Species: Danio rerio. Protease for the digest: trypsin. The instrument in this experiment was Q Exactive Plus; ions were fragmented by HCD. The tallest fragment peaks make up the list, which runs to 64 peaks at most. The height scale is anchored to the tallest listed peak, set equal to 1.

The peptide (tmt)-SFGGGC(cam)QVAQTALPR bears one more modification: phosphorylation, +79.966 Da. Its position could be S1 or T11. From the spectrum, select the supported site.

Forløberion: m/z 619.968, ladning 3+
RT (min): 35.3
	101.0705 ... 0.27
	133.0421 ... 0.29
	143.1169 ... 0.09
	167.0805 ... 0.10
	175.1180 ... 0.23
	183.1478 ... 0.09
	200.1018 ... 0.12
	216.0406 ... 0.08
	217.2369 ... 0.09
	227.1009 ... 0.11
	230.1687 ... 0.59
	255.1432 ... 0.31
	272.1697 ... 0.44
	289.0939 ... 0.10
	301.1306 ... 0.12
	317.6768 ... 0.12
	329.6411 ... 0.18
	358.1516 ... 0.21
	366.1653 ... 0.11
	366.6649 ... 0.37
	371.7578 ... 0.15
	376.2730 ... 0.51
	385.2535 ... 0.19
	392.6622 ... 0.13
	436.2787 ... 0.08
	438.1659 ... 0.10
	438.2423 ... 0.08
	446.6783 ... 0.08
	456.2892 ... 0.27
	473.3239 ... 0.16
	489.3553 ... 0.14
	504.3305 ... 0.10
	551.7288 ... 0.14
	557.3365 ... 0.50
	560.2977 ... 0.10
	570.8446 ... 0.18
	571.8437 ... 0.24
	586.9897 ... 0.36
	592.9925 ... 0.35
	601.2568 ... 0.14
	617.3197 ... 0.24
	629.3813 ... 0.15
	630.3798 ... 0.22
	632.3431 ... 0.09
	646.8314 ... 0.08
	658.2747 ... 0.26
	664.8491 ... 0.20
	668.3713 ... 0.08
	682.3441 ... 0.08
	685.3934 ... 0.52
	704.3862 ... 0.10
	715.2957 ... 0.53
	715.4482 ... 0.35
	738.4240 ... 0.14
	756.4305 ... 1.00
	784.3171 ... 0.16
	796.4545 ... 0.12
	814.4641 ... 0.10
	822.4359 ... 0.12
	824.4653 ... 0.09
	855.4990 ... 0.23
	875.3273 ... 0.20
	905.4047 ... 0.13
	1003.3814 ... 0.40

The site turns out to be S1: (tmt)-S(ph)FGGGC(cam)QVAQTALPR. The ions y6 at 685.3934, b5 at 715.2957 and y7 at 756.4305 fit S1 and not T11.

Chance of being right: 99%
Peak annotations:
- y1, 175.1180
- y2, 272.1697
- y3, 385.2535
- y4, 456.2892
- y5, 557.3365
- y6, 685.3934
- y7, 756.4305
- y8, 855.4990
- b3, 601.2568
- b4, 658.2747
- b5, 715.2957
- b6, 875.3273
- b7, 1003.3814
- y2-NH3, 255.1432
- y6-NH3, 668.3713
- y7-H2O, 738.4240
- b4-H3PO4, 560.2977
- b5-H3PO4, 617.3197
- b7-H3PO4, 905.4047
- int. AQ, 200.1018
- int. C(cam)Q, 289.0939
- immonium Q, 101.0705
- immonium C(cam), 133.0421
- intact tag, 230.1687